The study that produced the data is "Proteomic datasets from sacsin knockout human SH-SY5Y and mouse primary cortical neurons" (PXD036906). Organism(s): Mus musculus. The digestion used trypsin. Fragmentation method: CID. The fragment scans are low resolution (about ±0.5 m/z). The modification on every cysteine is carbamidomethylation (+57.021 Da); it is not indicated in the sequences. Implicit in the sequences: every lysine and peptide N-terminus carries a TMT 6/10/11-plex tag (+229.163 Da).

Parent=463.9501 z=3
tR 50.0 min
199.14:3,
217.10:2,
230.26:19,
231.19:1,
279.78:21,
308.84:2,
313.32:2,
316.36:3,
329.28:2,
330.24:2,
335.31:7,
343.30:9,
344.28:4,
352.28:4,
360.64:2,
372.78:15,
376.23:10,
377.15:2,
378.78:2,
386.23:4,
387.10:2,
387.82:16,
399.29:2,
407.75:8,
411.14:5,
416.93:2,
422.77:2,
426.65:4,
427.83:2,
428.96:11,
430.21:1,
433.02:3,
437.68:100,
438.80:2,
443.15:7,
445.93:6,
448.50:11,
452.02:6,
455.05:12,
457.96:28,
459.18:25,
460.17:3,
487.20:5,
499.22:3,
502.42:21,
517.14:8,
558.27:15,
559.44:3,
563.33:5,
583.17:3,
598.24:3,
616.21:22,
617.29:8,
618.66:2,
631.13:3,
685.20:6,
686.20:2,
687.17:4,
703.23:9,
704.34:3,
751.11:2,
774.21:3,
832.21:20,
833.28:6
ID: LSEAGVLDK - weak, 40%; else LTNEVIDK - very weak, 15%; else QTVEVLDK - very weak, 5%
More than one peptide fits the precursor and some of the fragments.
Precursor neutral mass: 1388.828 Da
Annotated peaks, assuming the first: 376.23 (y(1)); 703.23 (y(4)); 352.28 (y(4)^2); 343.30 (b(1)); 457.96 (parent-H2O^3); 377.15 (y(1) isotope); 704.34 (y(4) isotope)